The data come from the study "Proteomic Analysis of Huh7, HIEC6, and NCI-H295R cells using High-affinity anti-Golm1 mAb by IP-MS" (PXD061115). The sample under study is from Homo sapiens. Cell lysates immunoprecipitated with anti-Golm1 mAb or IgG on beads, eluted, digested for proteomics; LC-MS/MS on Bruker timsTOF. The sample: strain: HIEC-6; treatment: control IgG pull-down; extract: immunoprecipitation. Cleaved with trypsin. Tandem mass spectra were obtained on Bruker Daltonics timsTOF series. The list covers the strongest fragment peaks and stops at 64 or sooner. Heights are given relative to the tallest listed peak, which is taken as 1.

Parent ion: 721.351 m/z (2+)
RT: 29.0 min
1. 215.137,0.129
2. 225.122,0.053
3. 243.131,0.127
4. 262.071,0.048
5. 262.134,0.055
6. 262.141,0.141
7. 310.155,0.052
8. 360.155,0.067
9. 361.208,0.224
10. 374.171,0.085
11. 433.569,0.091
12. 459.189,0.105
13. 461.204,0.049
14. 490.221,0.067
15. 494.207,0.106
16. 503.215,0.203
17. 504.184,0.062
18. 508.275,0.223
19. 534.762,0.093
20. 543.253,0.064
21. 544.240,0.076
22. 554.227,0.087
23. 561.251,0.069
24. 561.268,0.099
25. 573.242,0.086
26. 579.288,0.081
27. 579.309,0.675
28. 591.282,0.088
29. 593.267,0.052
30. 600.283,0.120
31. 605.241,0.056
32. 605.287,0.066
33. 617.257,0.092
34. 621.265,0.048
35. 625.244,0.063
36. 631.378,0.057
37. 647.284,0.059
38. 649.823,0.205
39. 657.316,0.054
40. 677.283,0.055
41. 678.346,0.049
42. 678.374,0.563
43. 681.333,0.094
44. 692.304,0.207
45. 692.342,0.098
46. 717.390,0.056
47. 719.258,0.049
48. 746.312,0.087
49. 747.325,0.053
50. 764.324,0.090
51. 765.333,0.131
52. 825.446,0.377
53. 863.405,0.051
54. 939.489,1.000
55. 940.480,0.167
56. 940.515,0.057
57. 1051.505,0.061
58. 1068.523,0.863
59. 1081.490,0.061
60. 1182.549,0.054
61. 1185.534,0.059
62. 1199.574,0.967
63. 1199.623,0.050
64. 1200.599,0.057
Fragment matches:
a(2) 215.137
b(2)-H2O 225.122
b(2) 243.131
y(2) 262.141
VME internal 360.155
y(3) 361.208
b(3) 374.171
b(4) 503.215
y(4) 508.275
y(9) 2+ 534.762
y(5) 579.309
y(10)-H2O 2+ 591.282
y(10) 2+ 600.283
b(5) 617.257
y(11) 2+ 649.823
y(6) 678.374
b(6)-H2O 746.312
b(6) 764.324
y(7) 825.446
b(7) 863.405
y(8) 939.489
y(9)-NH3 1051.505
y(9) 1068.523
b(9) 1081.490
y(10)-NH3 1182.549
y(10) 1199.574
Plausible peptides:
1. (ac)-TVMENFVAFVDK | favoured, 80%